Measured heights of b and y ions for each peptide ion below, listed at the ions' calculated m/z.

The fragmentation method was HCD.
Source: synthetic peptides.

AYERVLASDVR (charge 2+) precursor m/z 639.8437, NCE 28
175.119/5 y1+, 274.187/100 y2+, 458.272/3 y8++, 547.283/1 y5+, 660.367/2 y6+, 759.436/1 y7+, 1005.500/36 b9+, 1104.568/1 b10+

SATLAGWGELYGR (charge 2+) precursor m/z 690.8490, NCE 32
159.076/13 b2+, 175.119/4 y1+, 232.140/9 y2+, 260.124/34 b3+, 373.208/7 b4+, 395.204/9 y3+, 444.245/4 b5+, 501.267/2 b6+, 508.288/12 y4+, 637.330/7 y5+
694.352/50 y6+, 880.431/25 y7+, 937.453/100 y8+, 1008.490/72 y9+, 1121.574/13 y10+, 1222.621/4 y11+

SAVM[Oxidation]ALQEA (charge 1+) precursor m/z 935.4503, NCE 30
159.076/4 b2+, 258.145/30 b3+, 347.156/12 y3+, 405.180/47 b4+, 476.217/100 b5+, 589.301/43 b6+, 717.360/11 b7+, 846.403/9 b8+

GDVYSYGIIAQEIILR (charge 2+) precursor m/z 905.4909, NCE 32
173.056/4 b2+, 175.119/25 y1+, 272.124/52 b3+, 288.203/18 y2+, 401.287/21 y3+, 435.187/7 b4+, 514.371/20 y4+, 522.219/10 b5+, 643.414/15 y5+, 685.283/3 b6+
742.304/6 b7+, 771.472/29 y6+, 842.509/82 y7+, 855.388/4 b8+, 955.594/100 y8+, 1068.678/23 y9+, 1125.699/94 y10+, 1288.762/41 y11+, 1375.794/44 y12+, 1538.858/7 y13+

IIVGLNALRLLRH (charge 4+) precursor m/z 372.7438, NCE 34
156.077/33 y1+, 227.175/27 b2+, 293.528/1 y7+++, 312.178/4 y2+, 326.244/2 b3+, 347.727/3 y5++, 383.265/11 b4+, 404.269/12 y6++, 425.262/6 y3+, 439.788/22 y7++
475.811/2 b9++, 496.809/44 y8++, 538.346/9 y4+, 553.351/12 y9++, 581.862/100 y10++, 631.396/16 y11++

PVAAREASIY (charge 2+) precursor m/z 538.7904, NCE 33
182.081/38 y1+, 197.128/18 b2+, 268.166/4 b3+, 295.165/7 y2+, 312.677/1 b6++, 348.195/4 b7++, 391.711/19 b8++, 495.304/2 b5+, 695.383/7 b7+, 738.378/2 y6+
782.416/55 b8+, 809.415/13 y7+, 880.452/100 y8+, 895.500/21 b9+, 979.521/32 y9+

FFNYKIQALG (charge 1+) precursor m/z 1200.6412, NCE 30
295.144/37 b2+, 409.187/100 b3+, 572.250/46 b4+, 629.398/17 y6+, 700.345/25 b5+, 813.429/77 b6+, 941.488/32 b7+, 1012.525/32 b8+, 1125.609/13 b9+

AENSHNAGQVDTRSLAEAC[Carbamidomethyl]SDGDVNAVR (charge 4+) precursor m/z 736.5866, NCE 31
175.119/14 y1+, 201.087/7 b2+, 274.187/7 y2+, 345.224/11 y3+, 455.194/3 b9++, 459.267/41 y4+, 539.221/3 b5+, 546.741/2 y10++, 558.336/39 y5+, 653.264/8 b6+
673.363/13 y6+, 690.816/9 b13++, 724.301/10 b7+, 730.384/56 y7+, 734.332/7 b14++, 781.322/2 b8+, 782.357/6 y15++, 790.874/30 b15++, 826.393/51 b16++, 845.411/39 y8+
890.914/100 b17++, 909.381/18 b9+, 926.433/67 b18++, 932.443/52 y9+, 968.445/2 y18++, 1006.448/15 b19++, 1008.449/3 b10+, 1049.964/3 b20++, 1092.474/13 y10+, 1107.477/2 b21++
1123.476/13 b11+, 1193.502/9 b23++

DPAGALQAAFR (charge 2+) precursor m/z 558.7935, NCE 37
175.119/26 y1+, 213.087/38 b2+, 284.124/19 b3+, 322.187/7 y2+, 341.146/19 b4+, 393.224/8 y3+, 412.183/17 b5+, 464.262/24 y4+, 501.280/2 y10++, 525.267/4 b6+
592.320/30 y5+, 653.325/1 b7+, 705.404/44 y6+, 776.441/27 y7+, 833.463/100 y8+, 904.500/56 y9+